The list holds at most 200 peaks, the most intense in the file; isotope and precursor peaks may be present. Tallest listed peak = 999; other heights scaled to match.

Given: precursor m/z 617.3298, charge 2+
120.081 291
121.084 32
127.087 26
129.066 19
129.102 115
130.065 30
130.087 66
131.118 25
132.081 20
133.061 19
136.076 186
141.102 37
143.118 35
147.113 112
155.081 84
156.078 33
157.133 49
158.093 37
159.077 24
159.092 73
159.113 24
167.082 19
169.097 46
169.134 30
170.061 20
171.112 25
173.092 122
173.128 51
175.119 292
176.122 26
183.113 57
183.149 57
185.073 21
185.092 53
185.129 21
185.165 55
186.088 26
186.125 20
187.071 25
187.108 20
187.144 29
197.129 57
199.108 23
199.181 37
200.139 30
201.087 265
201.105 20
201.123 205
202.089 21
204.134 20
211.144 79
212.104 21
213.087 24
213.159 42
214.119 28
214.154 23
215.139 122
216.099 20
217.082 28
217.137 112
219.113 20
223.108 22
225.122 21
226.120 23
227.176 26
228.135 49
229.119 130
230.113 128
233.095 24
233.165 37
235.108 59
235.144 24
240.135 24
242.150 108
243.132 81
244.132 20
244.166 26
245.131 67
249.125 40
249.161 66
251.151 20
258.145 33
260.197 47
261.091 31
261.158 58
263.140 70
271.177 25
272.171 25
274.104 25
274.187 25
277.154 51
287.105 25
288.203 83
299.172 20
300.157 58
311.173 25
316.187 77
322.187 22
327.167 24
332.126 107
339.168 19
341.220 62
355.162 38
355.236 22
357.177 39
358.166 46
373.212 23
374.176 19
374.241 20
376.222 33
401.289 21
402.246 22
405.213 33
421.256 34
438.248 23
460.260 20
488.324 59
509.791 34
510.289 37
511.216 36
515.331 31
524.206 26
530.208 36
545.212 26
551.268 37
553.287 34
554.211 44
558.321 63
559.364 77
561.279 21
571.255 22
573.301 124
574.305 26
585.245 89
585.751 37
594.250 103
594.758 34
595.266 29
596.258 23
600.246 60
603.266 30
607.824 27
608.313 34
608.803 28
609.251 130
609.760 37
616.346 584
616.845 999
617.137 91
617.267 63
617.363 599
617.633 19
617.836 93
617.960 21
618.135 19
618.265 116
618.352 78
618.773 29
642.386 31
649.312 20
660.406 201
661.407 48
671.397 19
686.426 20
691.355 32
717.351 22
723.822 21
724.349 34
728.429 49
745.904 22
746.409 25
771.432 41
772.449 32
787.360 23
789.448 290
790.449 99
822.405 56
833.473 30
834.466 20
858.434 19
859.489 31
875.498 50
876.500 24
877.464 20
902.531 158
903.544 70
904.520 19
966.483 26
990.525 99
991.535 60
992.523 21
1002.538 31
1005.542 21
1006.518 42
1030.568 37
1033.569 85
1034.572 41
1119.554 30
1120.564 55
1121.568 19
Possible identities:
- AEMLETASILR (confidence 0.99)
Modifications: none | Formula: C52H92N14O18S | Precursor error: +1.3 ppm | Source protein: DNA mismatch repair protein Msh2 (MSH2, P43246) | Residues: 727-737 | Species: Homo sapiens | Precursor neutral mass: 1232.645 Da | Specificity: one end was not made by the enzyme
Fragment annotation: y1-NH3 158.093 | a2 173.092 | y1 175.119 | y1+i 176.122 | b2 201.087 | b2+i 202.089 | y2-NH3 271.177 | y2 288.203 | y6-NH3(2+) 322.187 | b3 332.126 | int EML 374.176 | y3 401.289 | y4 488.324 | y5 559.364 | y10-NH3(2+) 573.301 | y6-H2O 642.386 | y6 660.406 | y6+i 661.407 | y7-H2O 771.432 | y7 789.448 | y7+i 790.449 | y8 902.531 | y9 1033.569 | y9+i 1034.572

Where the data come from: Sample organism: Homo sapiens. Sample conditions: strain: HBMEC (human brain microvascular endothelial cells). Proteolysis was carried out with trypsin. Mass spectrometer: Q Exactive HF. Fragmentation method: HCD.